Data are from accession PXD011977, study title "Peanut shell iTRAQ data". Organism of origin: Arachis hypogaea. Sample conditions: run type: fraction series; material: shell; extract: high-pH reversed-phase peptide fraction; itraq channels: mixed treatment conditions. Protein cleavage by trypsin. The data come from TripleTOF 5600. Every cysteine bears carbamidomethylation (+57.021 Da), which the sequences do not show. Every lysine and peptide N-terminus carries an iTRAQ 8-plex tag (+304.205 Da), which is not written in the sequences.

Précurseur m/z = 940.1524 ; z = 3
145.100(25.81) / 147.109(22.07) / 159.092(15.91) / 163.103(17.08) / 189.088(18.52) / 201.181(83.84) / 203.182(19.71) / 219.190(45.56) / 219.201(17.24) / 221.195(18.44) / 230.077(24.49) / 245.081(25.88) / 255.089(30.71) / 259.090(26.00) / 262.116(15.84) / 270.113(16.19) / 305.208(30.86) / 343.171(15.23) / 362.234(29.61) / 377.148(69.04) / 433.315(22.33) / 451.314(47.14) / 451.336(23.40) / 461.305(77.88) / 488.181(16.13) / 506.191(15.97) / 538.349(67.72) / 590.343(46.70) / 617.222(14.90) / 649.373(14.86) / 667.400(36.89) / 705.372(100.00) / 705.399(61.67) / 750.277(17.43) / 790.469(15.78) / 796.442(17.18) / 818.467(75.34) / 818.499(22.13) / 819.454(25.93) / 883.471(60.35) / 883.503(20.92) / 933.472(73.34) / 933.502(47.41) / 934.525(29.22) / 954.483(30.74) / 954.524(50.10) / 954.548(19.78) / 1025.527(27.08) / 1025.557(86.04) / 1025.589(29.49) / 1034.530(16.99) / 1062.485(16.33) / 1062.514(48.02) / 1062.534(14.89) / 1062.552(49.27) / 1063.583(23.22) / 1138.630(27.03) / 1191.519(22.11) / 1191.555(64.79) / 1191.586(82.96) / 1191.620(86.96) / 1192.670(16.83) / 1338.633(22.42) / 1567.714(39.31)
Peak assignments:
  705.372 b4
  461.305 b2
  818.467 b5
  933.472 b6
  377.148 internal-FND
  538.349 y2
  1191.555 b8
  883.471 y5
  451.314 y1
  590.343 b3
  1567.714 b11
  667.400 y3
  362.234 b1
  1025.527 y7
  1138.630 y8
  1338.633 b9
  433.315 a2
  796.442 y4
  1034.530 a7
  506.191 internal-EFND
  1062.534 b7
  649.373 y3-H2O
Likeliest peptide: GVEDIDEEFNDLIAASEESK (prob. 99%)
Molecular formula: C107[13C]14H192N28[15N]2O46 | Precursor mass error: +11.9 ppm | Explained intensity: 42% | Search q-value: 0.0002 | Residues the ladder does not order: N10-D11